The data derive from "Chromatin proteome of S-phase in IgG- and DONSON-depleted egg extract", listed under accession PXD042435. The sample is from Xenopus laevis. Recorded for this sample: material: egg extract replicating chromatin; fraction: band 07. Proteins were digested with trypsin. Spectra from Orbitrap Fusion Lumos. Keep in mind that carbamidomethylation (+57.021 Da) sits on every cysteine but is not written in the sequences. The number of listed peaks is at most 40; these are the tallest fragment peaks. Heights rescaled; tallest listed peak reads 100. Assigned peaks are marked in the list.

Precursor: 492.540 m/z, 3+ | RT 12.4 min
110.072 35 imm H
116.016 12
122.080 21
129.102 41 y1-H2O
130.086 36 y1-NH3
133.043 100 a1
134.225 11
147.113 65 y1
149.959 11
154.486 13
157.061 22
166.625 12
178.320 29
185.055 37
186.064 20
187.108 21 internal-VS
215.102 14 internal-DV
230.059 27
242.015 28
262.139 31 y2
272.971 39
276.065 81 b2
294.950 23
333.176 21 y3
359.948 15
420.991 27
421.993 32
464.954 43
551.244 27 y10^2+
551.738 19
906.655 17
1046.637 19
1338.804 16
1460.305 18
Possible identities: {"CDVSDNHSEVADK": 0.90}
Mods: only the fixed ones
Formula: C57H90N18O26S
Share of listed intensity explained: 48%
Backbone bonds with an ion: 5 of 12
Observed mass: 1474.598 Da
Order not shown by the fragments: C1-D2, S4-V10